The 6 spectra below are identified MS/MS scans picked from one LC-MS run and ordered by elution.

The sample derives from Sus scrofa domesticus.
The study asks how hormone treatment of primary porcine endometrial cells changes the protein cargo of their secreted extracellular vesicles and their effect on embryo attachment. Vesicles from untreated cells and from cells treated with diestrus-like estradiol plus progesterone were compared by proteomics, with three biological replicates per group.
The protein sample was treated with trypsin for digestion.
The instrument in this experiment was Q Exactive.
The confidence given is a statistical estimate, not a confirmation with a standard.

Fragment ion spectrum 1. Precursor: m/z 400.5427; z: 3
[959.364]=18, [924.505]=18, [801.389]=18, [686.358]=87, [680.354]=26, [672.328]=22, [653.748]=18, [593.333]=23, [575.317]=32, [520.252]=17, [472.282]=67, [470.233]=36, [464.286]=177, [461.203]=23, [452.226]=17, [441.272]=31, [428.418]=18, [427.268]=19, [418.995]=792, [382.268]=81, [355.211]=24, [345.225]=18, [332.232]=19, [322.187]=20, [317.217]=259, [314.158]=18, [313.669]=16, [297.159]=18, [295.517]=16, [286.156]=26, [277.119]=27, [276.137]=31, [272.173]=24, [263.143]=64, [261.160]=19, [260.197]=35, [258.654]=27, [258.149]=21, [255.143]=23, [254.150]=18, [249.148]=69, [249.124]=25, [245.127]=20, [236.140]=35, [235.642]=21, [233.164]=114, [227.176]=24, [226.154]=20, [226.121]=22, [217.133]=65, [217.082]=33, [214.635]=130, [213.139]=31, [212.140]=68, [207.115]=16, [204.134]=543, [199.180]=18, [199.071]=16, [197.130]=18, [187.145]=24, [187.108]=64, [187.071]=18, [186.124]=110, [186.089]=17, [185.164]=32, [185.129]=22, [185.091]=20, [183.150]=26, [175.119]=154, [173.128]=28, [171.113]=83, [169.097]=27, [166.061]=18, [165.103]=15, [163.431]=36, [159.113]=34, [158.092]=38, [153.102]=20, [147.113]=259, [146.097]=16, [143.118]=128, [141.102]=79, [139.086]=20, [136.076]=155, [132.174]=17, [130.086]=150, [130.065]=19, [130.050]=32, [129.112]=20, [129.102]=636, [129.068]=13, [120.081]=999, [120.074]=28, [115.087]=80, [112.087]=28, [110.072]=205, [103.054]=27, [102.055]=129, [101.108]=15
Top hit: M(ox)KPFSEFLGK
Match confidence: 99%
Alternative assignments: none
Modifications: oxidation on M1
What each peak is: 120.081 = F immonium, 129.102 = y1-H2O, 204.134 = y2, 147.113 = y1, 317.217 = y3, 464.286 = y4, 130.086 = y1-NH3, 102.055 = E immonium, 186.124 = y2-H2O, 212.140 = b2-CH4SO, 187.108 = y2-NH3, 159.113 = y3++, 575.317 = y5-H2O, 276.137 = b2, 680.354 = y6, 593.333 = y5, 461.203 = PFSE internal, 520.252 = b4, 101.108 = K immonium

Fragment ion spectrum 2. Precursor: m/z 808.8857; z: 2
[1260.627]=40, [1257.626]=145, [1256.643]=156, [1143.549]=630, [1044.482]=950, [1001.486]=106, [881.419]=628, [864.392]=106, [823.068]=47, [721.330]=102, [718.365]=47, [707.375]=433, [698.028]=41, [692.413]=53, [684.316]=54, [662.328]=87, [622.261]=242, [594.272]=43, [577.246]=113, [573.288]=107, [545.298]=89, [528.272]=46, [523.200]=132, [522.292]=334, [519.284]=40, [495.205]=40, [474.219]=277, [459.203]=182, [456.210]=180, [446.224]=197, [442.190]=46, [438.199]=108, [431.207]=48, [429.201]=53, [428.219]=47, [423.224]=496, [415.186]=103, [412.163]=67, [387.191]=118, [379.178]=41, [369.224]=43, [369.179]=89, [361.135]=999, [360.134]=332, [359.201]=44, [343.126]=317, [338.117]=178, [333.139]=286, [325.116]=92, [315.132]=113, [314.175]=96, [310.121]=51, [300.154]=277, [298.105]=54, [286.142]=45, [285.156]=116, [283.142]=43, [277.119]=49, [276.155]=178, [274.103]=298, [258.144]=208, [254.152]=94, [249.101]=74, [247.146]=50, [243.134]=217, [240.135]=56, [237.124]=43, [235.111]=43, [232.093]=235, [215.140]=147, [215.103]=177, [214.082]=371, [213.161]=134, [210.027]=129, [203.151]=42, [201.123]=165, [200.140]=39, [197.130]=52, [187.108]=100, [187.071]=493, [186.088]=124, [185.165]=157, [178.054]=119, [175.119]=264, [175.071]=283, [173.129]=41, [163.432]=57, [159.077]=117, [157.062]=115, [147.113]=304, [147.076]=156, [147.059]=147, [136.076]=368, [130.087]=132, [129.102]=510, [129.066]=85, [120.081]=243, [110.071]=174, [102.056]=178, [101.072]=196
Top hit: SSGEIVYC[+71.0371]GQVFEK
Match confidence: 90%
Alternative assignments: none
Protein's organism: Sus scrofa
What each peak is: 361.135 = b4, 1044.482 = y8, 1143.549 = y9, 881.419 = y7, 129.102 = y1-H2O, 423.224 = y3, 187.071 = GE internal, 707.375 = y6, 214.082 = b3-H2O, 136.076 = Y immonium, 522.292 = y4, 360.134 = C[+71.0371]GQ internal, 343.126 = b4-H2O, 147.113 = y1, 274.103 = SGE internal, 333.139 = a4, 175.071 = b2, 300.154 = GEI internal, 474.219 = b5, 120.081 = F immonium, 232.093 = b3, 243.134 = EI internal, 258.144 = y2-H2O, 446.224 = a5, 101.072 = Q immonium, 459.203 = C[+71.0371]GQV internal, 456.210 = b5-H2O, 102.056 = E immonium, 338.117 = YC[+71.0371] internal, 276.155 = y2, 185.165 = IV-CO internal, 147.076 = a2, 1256.643 = y10, 215.140 = EI-CO internal, 213.161 = IV internal, 130.087 = y1-NH3, 523.200 = YC[+71.0371]GQ internal, 186.088 = GQ internal, 159.077 = GE-CO internal, 285.156 = GQV internal, 157.062 = b2-H2O, 573.288 = b6, 864.392 = y7-NH3, 310.121 = YC[+71.0371]-CO internal, 247.146 = VF internal, 277.119 = FE internal

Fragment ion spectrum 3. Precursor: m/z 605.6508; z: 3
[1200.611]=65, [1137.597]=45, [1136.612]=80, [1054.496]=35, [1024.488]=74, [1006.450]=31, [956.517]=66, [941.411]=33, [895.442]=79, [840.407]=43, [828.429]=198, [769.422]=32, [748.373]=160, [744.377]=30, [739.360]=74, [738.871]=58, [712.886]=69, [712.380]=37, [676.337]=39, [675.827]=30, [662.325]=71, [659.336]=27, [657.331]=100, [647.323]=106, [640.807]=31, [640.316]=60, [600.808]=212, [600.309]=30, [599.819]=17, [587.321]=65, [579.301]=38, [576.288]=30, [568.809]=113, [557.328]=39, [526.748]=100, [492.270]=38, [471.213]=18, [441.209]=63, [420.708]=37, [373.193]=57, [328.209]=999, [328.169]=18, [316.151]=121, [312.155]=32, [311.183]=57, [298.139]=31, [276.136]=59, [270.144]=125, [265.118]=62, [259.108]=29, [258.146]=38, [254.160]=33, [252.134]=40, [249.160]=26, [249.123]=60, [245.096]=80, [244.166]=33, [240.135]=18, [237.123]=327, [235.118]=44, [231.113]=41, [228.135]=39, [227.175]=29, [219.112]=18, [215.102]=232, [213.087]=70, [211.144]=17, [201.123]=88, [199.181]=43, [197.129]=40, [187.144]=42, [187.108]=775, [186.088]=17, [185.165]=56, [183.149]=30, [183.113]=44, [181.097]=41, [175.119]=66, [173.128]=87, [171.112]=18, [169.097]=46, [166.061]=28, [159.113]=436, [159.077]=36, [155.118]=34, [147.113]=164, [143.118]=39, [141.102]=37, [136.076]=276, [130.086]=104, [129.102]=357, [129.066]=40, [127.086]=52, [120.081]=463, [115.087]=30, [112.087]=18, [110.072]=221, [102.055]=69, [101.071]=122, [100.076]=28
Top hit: DVLSSLPM[+15.9949]KPC[+71.0371]PEAIK
Match confidence: 90%
Alternative assignments: none
What each peak is: 187.108 = a2, 129.102 = y1-H2O, 215.102 = b2, 600.808 = y10++, 828.429 = y7, 147.113 = y1, 568.809 = y10-CH4SO++, 130.086 = y1-NH3, 1136.612 = y10-CH4SO, 102.055 = E immonium, 956.517 = y8, 1200.611 = y10, 373.193 = PM[+15.9949]K internal, 557.328 = y5, 712.380 = b7, 298.139 = PEA internal, 744.377 = y13++

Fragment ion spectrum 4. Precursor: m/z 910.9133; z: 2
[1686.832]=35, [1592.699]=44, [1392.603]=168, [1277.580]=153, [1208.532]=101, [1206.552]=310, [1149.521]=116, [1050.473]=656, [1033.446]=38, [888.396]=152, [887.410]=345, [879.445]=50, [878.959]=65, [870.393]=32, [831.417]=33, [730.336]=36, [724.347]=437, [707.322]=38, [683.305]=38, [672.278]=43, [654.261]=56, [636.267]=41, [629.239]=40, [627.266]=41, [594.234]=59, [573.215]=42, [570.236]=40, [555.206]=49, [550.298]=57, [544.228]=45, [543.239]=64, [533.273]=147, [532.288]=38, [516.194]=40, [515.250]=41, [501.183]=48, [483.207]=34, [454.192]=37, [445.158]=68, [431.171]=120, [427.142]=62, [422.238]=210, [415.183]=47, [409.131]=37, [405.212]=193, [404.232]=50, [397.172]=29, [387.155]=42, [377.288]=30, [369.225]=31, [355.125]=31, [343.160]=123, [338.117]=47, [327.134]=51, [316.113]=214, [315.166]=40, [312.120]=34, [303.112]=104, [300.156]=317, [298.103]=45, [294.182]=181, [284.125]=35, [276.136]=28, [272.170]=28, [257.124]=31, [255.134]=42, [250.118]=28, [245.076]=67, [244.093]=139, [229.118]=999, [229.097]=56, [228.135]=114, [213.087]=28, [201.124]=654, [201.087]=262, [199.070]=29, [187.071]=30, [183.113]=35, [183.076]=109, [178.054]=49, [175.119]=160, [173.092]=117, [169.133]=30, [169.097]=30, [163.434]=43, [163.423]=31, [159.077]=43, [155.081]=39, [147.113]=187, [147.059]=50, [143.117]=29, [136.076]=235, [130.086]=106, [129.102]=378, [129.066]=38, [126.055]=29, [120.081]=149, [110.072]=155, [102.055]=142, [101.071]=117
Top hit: VEAEDAGVYYC[+71.0371]QQFK
Match confidence: 90%
Alternative assignments: none
What each peak is: 229.118 = b2, 1050.473 = y7, 201.124 = a2, 724.347 = y5, 129.102 = y1-H2O, 887.410 = y6, 300.156 = b3, 1206.552 = y9, 201.087 = EA internal, 136.076 = Y immonium, 316.113 = AED internal, 422.238 = y3, 405.212 = y3-NH3, 147.113 = y1, 294.182 = y2, 1392.603 = y11, 1277.580 = y10, 120.081 = F immonium, 533.273 = y4-NH3, 102.055 = E immonium, 244.093 = DAG internal, 343.160 = DAGV internal, 431.171 = C[+71.0371]QQ internal, 173.092 = EA-CO internal, 101.071 = Q immonium, 1149.521 = y8, 228.135 = AGV internal, 183.076 = EA-H2O internal, 130.086 = y1-NH3, 303.112 = C[+71.0371]Q internal, 445.158 = EAED internal, 245.076 = ED internal, 594.234 = YC[+71.0371]QQ internal, 550.298 = y4, 654.261 = b7-H2O, 327.134 = YY internal, 404.232 = y3-H2O, 501.183 = YYC[+71.0371] internal, 338.117 = YC[+71.0371] internal, 298.103 = AED-H2O internal, 544.228 = b5, 1592.699 = y13, 159.077 = DA-CO internal, 672.278 = b7, 629.239 = YYC[+71.0371]Q internal, 129.066 = AG internal, 532.288 = y4-H2O, 707.322 = y5-NH3, 1033.446 = y7-NH3, 870.393 = y6-NH3, 257.124 = QQ internal, 187.071 = DA internal, 276.136 = QF internal

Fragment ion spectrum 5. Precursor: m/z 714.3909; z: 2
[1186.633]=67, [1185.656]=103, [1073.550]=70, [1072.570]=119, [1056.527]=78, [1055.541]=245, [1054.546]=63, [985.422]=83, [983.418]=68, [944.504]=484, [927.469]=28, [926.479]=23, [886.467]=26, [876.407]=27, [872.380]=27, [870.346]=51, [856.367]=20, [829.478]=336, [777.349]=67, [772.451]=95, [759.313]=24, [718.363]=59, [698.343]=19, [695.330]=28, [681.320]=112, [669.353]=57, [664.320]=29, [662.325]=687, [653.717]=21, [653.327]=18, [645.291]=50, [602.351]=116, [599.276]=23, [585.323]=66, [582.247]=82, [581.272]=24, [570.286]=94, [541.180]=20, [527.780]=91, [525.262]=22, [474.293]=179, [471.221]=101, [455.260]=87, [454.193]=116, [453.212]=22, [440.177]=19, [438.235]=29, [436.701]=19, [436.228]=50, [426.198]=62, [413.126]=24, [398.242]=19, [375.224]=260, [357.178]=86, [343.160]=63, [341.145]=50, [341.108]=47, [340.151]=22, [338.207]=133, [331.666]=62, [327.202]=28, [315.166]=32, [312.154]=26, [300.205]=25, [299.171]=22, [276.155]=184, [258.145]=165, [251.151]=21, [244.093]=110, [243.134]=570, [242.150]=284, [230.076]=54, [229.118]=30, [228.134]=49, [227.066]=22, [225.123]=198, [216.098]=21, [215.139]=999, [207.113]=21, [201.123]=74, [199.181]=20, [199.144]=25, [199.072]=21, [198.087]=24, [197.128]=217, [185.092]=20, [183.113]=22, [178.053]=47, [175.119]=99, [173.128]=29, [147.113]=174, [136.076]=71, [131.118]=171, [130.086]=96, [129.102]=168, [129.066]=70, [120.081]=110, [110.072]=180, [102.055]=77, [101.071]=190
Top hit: EILQDGGLQVVEK
Match confidence: 99%
Alternative assignments: none
Modifications: none
What each peak is: 215.139 = a2, 243.134 = b2, 944.504 = y9, 829.478 = y8, 242.150 = LQ internal, 375.224 = y3, 1055.541 = y10-NH3, 225.123 = b2-H2O, 101.071 = Q immonium, 276.155 = y2, 474.293 = y4, 147.113 = y1, 129.102 = y1-H2O, 258.145 = y2-H2O, 338.207 = b3-H2O, 1072.570 = y10, 602.351 = y5, 244.093 = QD internal, 1185.656 = y11, 130.086 = y1-NH3, 772.451 = y7, 527.780 = y10-H2O++, 357.178 = LQD internal, 102.055 = a1, 201.123 = VE-CO internal, 585.323 = y5-NH3, 1054.546 = y10-H2O, 343.160 = DGGL internal, 230.076 = DGG internal, 228.134 = QV internal, 229.118 = VE internal, 327.202 = QVV internal, 695.330 = b7-H2O, 199.144 = VV internal, 299.171 = GLQ internal, 216.098 = QD-CO internal, 398.242 = GLQV internal

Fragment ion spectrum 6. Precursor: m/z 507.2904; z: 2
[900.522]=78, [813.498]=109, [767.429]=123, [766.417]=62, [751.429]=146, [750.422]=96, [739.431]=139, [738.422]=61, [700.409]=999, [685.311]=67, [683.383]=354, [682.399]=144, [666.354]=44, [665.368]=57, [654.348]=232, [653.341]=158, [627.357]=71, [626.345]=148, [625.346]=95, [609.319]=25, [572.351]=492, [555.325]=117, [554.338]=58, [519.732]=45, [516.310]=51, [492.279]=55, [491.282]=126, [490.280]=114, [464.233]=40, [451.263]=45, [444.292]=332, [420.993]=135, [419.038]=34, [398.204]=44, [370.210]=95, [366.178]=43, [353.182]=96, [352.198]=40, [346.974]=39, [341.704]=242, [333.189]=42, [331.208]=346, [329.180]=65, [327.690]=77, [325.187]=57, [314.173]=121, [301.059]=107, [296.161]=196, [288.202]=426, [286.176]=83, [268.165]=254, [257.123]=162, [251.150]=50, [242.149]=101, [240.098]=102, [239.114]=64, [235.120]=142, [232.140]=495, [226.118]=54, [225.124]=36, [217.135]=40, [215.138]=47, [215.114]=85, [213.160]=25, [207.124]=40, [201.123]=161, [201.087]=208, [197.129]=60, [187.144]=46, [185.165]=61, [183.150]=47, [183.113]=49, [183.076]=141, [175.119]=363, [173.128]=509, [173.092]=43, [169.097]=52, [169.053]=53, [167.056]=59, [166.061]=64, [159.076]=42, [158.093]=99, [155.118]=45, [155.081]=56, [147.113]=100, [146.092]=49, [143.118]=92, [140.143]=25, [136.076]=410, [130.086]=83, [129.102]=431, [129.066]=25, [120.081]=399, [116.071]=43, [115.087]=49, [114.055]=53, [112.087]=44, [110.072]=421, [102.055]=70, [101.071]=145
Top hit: (ac)-ASIQQLVGR
Match confidence: 99%
Alternative assignments: none
Modifications: acetylation on the N-terminus
What each peak is: 700.409 = y6, 232.140 = y2, 572.351 = y5, 175.119 = y1, 331.208 = y3, 444.292 = y4, 201.087 = b2, 296.161 = b3-H2O, 101.071 = Q immonium, 183.076 = b2-H2O, 314.173 = b3, 555.325 = y5-NH3, 813.498 = y7, 158.093 = y1-NH3, 370.210 = IQQ internal, 215.114 = y2-NH3, 286.176 = a3, 900.522 = y8, 329.180 = SIQ internal, 665.368 = b6-H2O, 114.055 = b1, 112.087 = R-NH3 immonium, 173.092 = a2
Apparently also in the isolation window: RLGYYLPHLDLR [z=3] - 288.202 = y2, 490.280 = b4, 516.310 = y4, 653.341 = b5, 750.422 = y6